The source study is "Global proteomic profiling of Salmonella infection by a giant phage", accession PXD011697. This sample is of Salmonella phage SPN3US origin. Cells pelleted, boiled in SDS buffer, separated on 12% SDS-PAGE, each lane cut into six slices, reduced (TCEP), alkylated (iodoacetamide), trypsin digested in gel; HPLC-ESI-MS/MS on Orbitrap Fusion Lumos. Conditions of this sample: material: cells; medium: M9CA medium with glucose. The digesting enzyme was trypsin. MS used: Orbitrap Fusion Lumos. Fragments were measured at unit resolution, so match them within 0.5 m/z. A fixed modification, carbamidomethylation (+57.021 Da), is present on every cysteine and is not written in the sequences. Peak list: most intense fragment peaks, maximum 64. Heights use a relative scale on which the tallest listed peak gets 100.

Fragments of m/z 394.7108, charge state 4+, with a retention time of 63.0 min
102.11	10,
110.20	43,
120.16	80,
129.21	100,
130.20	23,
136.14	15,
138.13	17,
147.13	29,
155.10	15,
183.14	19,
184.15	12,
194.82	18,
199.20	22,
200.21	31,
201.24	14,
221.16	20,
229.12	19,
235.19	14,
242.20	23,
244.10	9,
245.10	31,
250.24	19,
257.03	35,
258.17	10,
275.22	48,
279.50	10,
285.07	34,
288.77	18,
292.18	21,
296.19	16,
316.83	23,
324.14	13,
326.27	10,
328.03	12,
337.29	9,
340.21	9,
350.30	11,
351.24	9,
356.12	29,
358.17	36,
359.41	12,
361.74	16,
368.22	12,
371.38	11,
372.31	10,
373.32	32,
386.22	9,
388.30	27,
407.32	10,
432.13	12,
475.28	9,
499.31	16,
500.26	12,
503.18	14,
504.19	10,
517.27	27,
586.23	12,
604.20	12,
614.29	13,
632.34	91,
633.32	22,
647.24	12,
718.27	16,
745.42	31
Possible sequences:
* AM[+15.9949]HFTNLLDELKK - 99%
Formula: C70H114N18O21S | Calculated mass: 1574.8127 Da | Precursor mass error: +0.9 ppm | Cleavages seen: 10 of 12 | Protein: Uncharacterized protein (SPN3US_0022, G5DEB5) | Residues: 60-72 | Peptide ends: one end was not made by the enzyme
Fragment annotation:
102.11	10 <?>,
110.20	43 <immonium H>,
120.16	80 <immonium F>,
129.21	100 <?>,
130.20	23 <?>,
136.14	15 <?>,
138.13	17 <?>,
147.13	29 <y1>,
155.10	15 <?>,
183.14	19 <?>,
184.15	12 <?>,
194.82	18 <y3(2+)>,
199.20	22 <?>,
200.21	31 <?>,
201.24	14 <?>,
221.16	20 <?>,
229.12	19 <?>,
235.19	14 <?>,
242.20	23 <?>,
244.10	9 <?>,
245.10	31 <?>,
250.24	19 <?>,
257.03	35 <?>,
258.17	10 <?>,
275.22	48 <y2>,
279.50	10 <?>,
285.07	34 <?>,
288.77	18 <?>,
292.18	21 <?>,
296.19	16 <?>,
316.83	23 <y5(2+)>,
324.14	13 <?>,
326.27	10 <?>,
328.03	12 <?>,
337.29	9 <?>,
340.21	9 <?>,
350.30	11 <?>,
351.24	9 <?>,
356.12	29 <b3>,
358.17	36 <?>,
359.41	12 <?>,
361.74	16 <?>,
368.22	12 <?>,
371.38	11 <?>,
372.31	10 <?>,
373.32	32 <y6(2+)>,
386.22	9 <?>,
388.30	27 <y3>,
407.32	10 <?>,
432.13	12 <?>,
475.28	9 <?>,
499.31	16 <y4-H2O>,
500.26	12 <?>,
503.18	14 <b4>,
504.19	10 <?>,
517.27	27 <y4>,
586.23	12 <?>,
604.20	12 <b5>,
614.29	13 <?>,
632.34	91 <y5>,
633.32	22 <y5+i>,
647.24	12 <?>,
718.27	16 <b6>,
745.42	31 <y6>